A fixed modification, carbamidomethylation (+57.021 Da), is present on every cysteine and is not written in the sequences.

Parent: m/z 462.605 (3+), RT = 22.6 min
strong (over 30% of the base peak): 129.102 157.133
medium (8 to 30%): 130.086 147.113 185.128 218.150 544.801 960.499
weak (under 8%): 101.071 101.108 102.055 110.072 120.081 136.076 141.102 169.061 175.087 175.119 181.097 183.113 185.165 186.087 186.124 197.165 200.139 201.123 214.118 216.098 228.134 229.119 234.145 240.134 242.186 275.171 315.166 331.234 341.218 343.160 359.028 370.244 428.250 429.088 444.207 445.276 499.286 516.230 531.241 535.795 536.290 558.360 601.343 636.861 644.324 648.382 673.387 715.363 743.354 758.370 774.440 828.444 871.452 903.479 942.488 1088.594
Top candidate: IALKGETDLNIAK
Reliability: near certain, 99%
Competing matches: -
Mods: none
Molecular formula: C61H108N16O20
Calculated monoisotopic mass: 1384.7926 Da
Bonds covered: 12 of 12
From protein: Outer membrane assembly protein (VSAL_I2229, B6EIY8)
Species: Aliivibrio salmonicida
Stretches of unproven order: none
Fragment matches: 129.102 y_1-H2O; 157.133 a_2; 960.499 y_9; 218.150 y_2; 185.128 b_2; 147.113 y_1; 544.801 y_10^2; 130.086 y_1-NH3; 636.861 y_12^2; 228.134 int(LN); 242.186 int(LK); 558.360 y_5; 445.276 y_4; 200.139 y_2-H2O; 942.488 y_9-H2O; 331.234 y_3; 201.123 y_2-NH3; 774.440 y_7; 601.343 y_11^2; 673.387 y_6; 536.290 y_10-NH3^2; 1088.594 y_10; 428.250 y_4-NH3; 828.444 b_8; 343.160 int(DLN); 186.124 int(KG); 315.166 int(KGE); 229.119 int(DL); 903.479 y_8; 101.108 immonium K; 444.207 int(TDLN); 370.244 int(ALKG); 102.055 immonium E; 535.795 y_10-H2O^2; 341.218 int(LNI)

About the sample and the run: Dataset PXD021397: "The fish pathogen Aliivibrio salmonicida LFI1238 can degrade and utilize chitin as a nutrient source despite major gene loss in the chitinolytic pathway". organism=Aliivibrio salmonicida LFI1238. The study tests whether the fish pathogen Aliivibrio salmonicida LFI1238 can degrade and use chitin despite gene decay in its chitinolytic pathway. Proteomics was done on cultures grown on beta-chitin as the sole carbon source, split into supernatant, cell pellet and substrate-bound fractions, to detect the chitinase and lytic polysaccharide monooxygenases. Experimental condition: strain: LFI1238; medium: minimal medium with 1% beta-chitin as sole carbon source; time: mid-exponential phase. Digestion protease: trypsin. Acquired on Q Exactive with HCD.